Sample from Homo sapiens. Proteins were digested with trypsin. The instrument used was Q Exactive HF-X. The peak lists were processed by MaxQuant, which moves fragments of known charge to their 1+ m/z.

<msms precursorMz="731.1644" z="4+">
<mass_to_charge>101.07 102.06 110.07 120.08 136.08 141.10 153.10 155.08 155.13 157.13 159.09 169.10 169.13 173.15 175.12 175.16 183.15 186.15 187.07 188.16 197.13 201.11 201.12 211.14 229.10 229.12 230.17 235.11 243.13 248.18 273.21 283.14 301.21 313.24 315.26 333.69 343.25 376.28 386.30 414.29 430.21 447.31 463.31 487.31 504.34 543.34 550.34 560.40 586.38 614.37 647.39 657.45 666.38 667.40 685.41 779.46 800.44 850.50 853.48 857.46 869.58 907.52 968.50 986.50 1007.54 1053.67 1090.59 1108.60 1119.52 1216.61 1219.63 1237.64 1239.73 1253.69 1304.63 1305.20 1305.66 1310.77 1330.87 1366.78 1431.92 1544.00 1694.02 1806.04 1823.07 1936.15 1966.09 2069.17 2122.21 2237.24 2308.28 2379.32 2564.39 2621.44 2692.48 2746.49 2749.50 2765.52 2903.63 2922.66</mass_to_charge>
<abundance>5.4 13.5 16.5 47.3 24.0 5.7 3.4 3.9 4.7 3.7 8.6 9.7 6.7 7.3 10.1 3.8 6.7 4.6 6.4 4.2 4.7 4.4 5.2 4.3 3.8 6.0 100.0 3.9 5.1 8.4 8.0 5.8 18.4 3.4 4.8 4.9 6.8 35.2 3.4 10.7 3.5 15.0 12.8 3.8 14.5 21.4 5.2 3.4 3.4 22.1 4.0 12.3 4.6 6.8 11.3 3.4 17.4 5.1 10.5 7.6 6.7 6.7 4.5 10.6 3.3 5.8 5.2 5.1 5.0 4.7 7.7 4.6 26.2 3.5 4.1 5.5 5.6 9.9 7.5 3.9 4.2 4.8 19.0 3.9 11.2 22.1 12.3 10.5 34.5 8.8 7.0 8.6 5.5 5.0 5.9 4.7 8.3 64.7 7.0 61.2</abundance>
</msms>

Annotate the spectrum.
ion	m/z
y1 +K[TMT6plex]	376.28
y2 +Q	504.34
y3 +Y	667.40
y4 +W	853.48
y5 +D	968.50
y9	1694.02
y10 +E	1823.07
y11 +L	1936.15
y13 +GE	2122.21
y14 +N[Deamidated]	2237.24
y15 +A	2308.28
y16 +A	2379.32
y18 +LE	2621.44
b1 +[TMT6plex]-A	301.21
b2 +L	414.29
b3 +E	543.34
b4 +A	614.37
b5 +A	685.41
b6 +N[Deamidated]	800.44
b7 +G	857.46
b8 +E	986.50
b15	2069.17
y2-NH3	487.31
y10-NH3	1806.04
a1	273.21
a2	386.30
a4	586.38
immonium Q	101.07
immonium E	102.06
immonium Y	136.08
immonium W	159.09
tag ion	230.17

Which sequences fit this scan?
[TMT6plex]-ALEAAN[Deamidated]GELEVK[TMT6plex]IRDWYQK[TMT6plex]
Conf.: confident

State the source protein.
Keratin, type I cytoskeletal 19 (KRT19, P08727), residues 100 to 118.

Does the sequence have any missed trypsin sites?
It contains 2, located after K12 and R14.